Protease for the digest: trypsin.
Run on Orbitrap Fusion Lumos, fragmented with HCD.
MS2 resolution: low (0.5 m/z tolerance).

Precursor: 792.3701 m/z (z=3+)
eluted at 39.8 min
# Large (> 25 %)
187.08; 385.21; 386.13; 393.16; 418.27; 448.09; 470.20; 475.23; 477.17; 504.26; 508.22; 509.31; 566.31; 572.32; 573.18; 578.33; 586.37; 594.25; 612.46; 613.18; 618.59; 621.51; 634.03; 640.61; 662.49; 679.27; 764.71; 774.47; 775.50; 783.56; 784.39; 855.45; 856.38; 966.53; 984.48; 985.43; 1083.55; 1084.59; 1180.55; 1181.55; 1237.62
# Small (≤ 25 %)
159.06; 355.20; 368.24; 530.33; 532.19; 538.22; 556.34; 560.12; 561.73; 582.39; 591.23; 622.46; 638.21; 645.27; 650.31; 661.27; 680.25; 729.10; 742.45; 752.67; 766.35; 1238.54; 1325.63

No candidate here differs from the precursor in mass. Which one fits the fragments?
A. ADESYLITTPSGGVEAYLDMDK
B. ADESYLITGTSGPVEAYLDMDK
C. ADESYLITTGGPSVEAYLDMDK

ADESYLITGTSGPVEAYLDMDK, listed as B.

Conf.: 0.99
Peak labels:
- y3 +MDK, 393.16
- y4 +D, 508.22
- y5 +L, 621.51
- y6 +Y, 784.39
- y7 +A, 855.45
- y8 +E, 984.48
- y9 +V, 1083.55
- y10 +P, 1180.55
- y11 +G, 1237.62
- b2 +AD, 187.08
- b5 +ESY, 566.31
- b6 +L, 679.27
- y6-H2O, 766.35
- b4-H2O, 385.21
- b6-H2O, 661.27
- a5, 538.22
- a2 or b3^2, 159.06
- y5+i, 622.46
- y8+i, 985.43
- y9+i, 1084.59
- y11+i, 1238.54